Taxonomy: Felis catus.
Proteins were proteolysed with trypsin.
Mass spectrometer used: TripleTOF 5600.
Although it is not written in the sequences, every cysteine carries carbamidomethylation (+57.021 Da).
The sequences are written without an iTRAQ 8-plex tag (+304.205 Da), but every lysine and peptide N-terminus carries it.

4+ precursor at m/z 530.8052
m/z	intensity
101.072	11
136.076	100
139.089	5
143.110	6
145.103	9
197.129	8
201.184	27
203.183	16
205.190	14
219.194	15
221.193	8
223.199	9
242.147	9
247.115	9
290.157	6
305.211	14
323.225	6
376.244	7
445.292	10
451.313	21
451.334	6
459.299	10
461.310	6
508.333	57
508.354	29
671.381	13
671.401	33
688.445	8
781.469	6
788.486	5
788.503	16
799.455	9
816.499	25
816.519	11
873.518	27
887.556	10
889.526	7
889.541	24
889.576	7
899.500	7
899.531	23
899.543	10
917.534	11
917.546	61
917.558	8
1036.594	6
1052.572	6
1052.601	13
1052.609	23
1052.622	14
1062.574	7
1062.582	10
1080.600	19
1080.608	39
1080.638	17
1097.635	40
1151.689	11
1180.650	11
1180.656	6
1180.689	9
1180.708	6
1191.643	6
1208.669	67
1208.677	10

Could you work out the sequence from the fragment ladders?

Converting the precursor at m/z 530.8052 (4+) to neutral mass gives 2119.192 Da.

y ladder, read from the C-terminal end, beginning with water plus a proton (19.018):
y1 451.313: +432.295 = K(+304.21)
y2 508.333: +57.020 = G
y3 671.401: +163.068 = Y
y4 799.455: +128.054 = Q
What is left from the last y ion to MH+: 1320.74 = an unresolved gap

b-ion ladder, read starting at the N-terminus, from a single proton (1.007):
b1 461.310: +460.303 = R with the terminal +304.21
b3 688.445: +227.135 = possibly A + R, or L/I + N, or Q + V
b4 816.499: +128.054 = Q
b5 917.546: +101.047 = T
b6 1080.608: +163.062 = Y
b7 1208.669: +128.061 = Q

Given the precursor mass, the b ion at 1208.669 and the y ion at 799.455 break bonds that are 113.08 apart: L/I

Combined: R[227.135 Da]QTYQLQYGK. These steps give only the mass of each gap. L = Leu or Ile.

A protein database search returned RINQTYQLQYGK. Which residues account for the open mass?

227.135 Da is IN, whose residues add up to 227.127.
Calculated mass 2119.200 Da; observed 2119.192 Da.

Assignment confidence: very high, 99%
Ions assigned:
immonium Y	136.076
b7+	1208.669
b5+	917.546
y2+	508.333
b6+	1080.608
y3+	671.401
b4+	816.499
b5-H2O+	899.531
a6+	1052.609
y1+	451.313
a4+	788.503
whole tag	305.211
immonium Q	101.072
b6-H2O+	1062.582
int(QL)	242.147
y4+	799.455
b3+	688.445
b7-NH3+	1191.643
b1+	461.310